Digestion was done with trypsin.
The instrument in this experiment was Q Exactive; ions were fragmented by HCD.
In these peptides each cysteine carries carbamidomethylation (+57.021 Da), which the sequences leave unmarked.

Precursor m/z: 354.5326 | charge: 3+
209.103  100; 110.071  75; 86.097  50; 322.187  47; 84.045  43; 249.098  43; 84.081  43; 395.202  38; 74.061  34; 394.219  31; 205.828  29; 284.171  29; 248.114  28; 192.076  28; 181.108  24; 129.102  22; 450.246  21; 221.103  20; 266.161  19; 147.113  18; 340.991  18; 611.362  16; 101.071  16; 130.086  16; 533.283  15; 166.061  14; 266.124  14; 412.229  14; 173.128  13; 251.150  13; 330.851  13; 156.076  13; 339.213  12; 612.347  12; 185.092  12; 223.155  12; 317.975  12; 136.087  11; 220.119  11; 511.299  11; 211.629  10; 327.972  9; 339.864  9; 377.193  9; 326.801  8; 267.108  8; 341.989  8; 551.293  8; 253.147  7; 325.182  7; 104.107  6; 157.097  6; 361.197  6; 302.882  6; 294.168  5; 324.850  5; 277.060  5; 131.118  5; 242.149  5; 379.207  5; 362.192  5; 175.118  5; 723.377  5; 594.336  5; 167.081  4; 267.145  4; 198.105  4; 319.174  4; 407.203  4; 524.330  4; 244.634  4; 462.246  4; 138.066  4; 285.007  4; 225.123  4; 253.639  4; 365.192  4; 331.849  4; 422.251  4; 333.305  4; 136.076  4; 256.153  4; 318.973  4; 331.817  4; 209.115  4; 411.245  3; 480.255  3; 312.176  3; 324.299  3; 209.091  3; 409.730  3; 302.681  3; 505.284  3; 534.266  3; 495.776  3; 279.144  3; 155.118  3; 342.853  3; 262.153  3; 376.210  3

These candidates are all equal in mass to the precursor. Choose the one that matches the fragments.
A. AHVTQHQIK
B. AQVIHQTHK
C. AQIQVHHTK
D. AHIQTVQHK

Candidate D: AHIQTVQHK. Matched b and y ions stand at 4 for A, 4 for B, 3 for C and 12 for D.

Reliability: 0.99
Identified fragments: y1 = 147.113 | y1++ = 74.061 | y2 = 284.171 | y3 = 412.229 | y4 = 511.299 | y4++ = 256.153 | y5 = 612.347 | y8++ = 495.776 | y8+++ = 330.851 | b2 = 209.103 | b3 = 322.187 | b4 = 450.246 | b5 = 551.293 | y1-H2O = 129.102 | y1-NH3 = 130.086 | y2-H2O = 266.161 | y2-NH3 = 267.145 | y3-H2O = 394.219 | y3-NH3 = 395.202 | y3-NH3++ = 198.105 | y5-H2O = 594.336 | y6-NH3 = 723.377 | y6-NH3++ = 362.192 | b5-H2O = 533.283 | b5-NH3 = 534.266 | a2 = 181.108 | a4 = 422.251 | internal-HI-CO = 223.155 | internal-IQ = 242.149 | internal-HI = 251.150 | internal-QH = 266.124 | internal-VQH = 365.192 | internal-HIQ = 379.207 | internal-HIQT = 480.255 | imm. Q-NH3 = 84.045 | imm. K-NH3 = 84.081 | imm. L/I = 86.097 | imm. Q = 101.071 | imm. H = 110.071